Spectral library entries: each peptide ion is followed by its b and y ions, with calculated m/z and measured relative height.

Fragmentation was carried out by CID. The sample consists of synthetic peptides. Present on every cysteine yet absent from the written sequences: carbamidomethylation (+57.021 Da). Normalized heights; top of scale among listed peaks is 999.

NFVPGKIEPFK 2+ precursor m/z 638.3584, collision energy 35
-----
262.119(137) [b2]
294.181(4) [y2]
317.184(1) [y5 2+]
322.182(1) [b6 2+]
361.187(329) [b3]
381.231(2) [y6 2+]
391.234(65) [y3]
409.742(3) [y7 2+]
443.245(1) [b8 2+]
458.240(153) [b4]
458.269(153) [y8 2+]
507.803(206) [y9 2+]
515.261(3) [b5]
520.277(12) [y4]
565.306(2) [b10 2+]
581.337(20) [y10 2+]
643.356(1) [b6]
756.440(8) [b7]
761.456(6) [y6]
818.477(26) [y7]
885.483(43) [b8]
915.530(999) [y8]
982.536(1) [b9]
1014.598(77) [y9]
1129.604(7) [b10]
1161.667(1) [y10]
-----

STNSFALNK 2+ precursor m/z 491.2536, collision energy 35
-----
147.113(52) [y1]
189.087(259) [b2]
223.142(3) [y4 2+]
261.156(247) [y2]
303.130(58) [b3]
340.192(12) [y6 2+]
374.240(262) [y3]
390.162(240) [b4]
397.214(251) [y7 2+]
445.277(502) [y4]
447.738(117) [y8 2+]
537.230(103) [b5]
592.345(489) [y5]
608.267(85) [b6]
679.377(429) [y6]
721.352(139) [b7]
793.420(999) [y7]
835.394(135) [b8]
894.468(7) [y8]
-----

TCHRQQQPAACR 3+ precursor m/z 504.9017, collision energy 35
-----
175.119(11) [y1]
200.076(4) [b3 2+]
203.597(3) [y3 2+]
239.116(6) [y4 2+]
262.086(119) [b2]
287.642(115) [y5 2+]
342.156(21) [b5 2+]
351.671(24) [y6 2+]
399.145(17) [b3]
406.185(257) [b6 2+]
406.187(257) [y3]
415.701(9) [y7 2+]
470.214(661) [b7 2+]
477.224(111) [y4]
479.730(62) [y8 2+]
518.741(17) [b8 2+]
554.259(75) [b9 2+]
555.246(42) [b4]
557.780(202) [y9 2+]
574.277(985) [y5]
589.778(52) [b10 2+]
626.310(999) [y10 2+]
683.304(20) [b5]
702.335(111) [y6]
706.325(24) [y11 2+]
811.363(67) [b6]
830.394(5) [y7]
939.421(71) [b7]
-----

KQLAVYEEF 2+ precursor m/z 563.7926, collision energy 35
-----
166.086(95) [y1]
221.145(2) [b4 2+]
257.161(12) [b2]
270.679(1) [b5 2+]
295.129(112) [y2]
352.211(7) [b6 2+]
370.245(75) [b3]
416.732(30) [b7 2+]
424.171(91) [y3]
441.282(130) [b4]
481.253(392) [b8 2+]
540.350(999) [b5]
587.235(619) [y4]
686.303(93) [y5]
703.414(192) [b6]
757.340(57) [y6]
832.456(235) [b7]
870.424(27) [y7]
961.499(403) [b8]
998.483(2) [y8]
-----

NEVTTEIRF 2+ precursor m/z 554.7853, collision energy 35
-----
166.086(63) [y1]
244.093(327) [b2]
322.187(159) [y2]
333.184(3) [y5 2+]
343.161(482) [b3]
433.243(25) [y7 2+]
435.271(170) [y3]
444.209(115) [b4]
472.246(999) [b8 2+]
497.764(42) [y8 2+]
545.257(525) [b5]
564.314(113) [y4]
665.362(233) [y5]
674.299(165) [b6]
766.409(769) [y6]
787.383(169) [b7]
865.478(500) [y7]
943.484(103) [b8]
994.520(1) [y8]
-----

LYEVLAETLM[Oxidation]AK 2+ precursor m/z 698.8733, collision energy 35
-----
218.150(43) [y2]
277.155(135) [b2]
365.185(379) [y3]
390.202(6) [y7 2+]
406.197(187) [b3]
478.269(330) [y4]
496.278(2) [y9 2+]
505.266(267) [b4]
560.800(52) [y10 2+]
579.317(352) [y5]
618.350(471) [b5]
642.331(26) [y11 2+]
689.387(569) [b6]
708.360(474) [y6]
779.397(999) [y7]
818.429(246) [b7]
892.481(555) [y8]
919.477(195) [b8]
991.549(243) [y9]
1032.561(186) [b9]
1120.592(249) [y10]
1179.597(144) [b10]
1250.634(75) [b11]
1283.655(5) [y11]
-----